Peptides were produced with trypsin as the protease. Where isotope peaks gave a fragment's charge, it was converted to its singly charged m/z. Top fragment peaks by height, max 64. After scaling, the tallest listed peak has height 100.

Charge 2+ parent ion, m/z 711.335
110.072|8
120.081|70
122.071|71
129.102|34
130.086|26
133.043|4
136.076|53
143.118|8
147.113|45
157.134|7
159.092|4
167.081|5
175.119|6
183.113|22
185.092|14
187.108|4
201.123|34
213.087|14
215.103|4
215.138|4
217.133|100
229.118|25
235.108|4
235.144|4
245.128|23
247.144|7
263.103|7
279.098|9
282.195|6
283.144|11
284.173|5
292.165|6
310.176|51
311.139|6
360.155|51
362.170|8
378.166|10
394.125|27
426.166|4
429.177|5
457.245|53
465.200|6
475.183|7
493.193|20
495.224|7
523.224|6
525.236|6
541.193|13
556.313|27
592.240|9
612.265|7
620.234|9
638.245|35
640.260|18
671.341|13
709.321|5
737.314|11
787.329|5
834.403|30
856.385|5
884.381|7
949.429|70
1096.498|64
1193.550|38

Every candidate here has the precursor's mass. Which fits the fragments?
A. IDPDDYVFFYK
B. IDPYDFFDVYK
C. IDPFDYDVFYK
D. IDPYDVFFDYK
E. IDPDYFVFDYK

C, sequence IDPFDYDVFYK.

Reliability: 99%
Labelled peaks: y1 (147.11); y2 (310.18); y3 (457.25); y4 (556.31); y5 (671.34); y6 (834.40); y7 (949.43); y8 (1096.50); y9 (1193.55); b2 (229.12); y1-H2O (129.10); y1-NH3 (130.09); y2-H2O (292.17); a2 (201.12); int(DP-CO) (185.09); int(DV-CO) (187.11); int(DP) (213.09); int(DV) (215.10); int(PF-CO) (217.13); int(FD-CO) (235.11); int(PF) (245.13); int(VF) (247.14); int(FD) (263.10); int(DY) (279.10); int(FY-CO) (283.14); int(FY) (311.14); int(DPF) (360.16); int(DVF) (362.17); int(YDV) (378.17); int(DYD) (394.13); int(FDY) (426.17); int(DPFD) (475.18); int(DYDV) (493.19); int(YDVF) (525.24); int(FDYD) (541.19); int(PFDYD) (638.25); int(PFDYDV) (737.31); immonium F (120.08); immonium Y (136.08)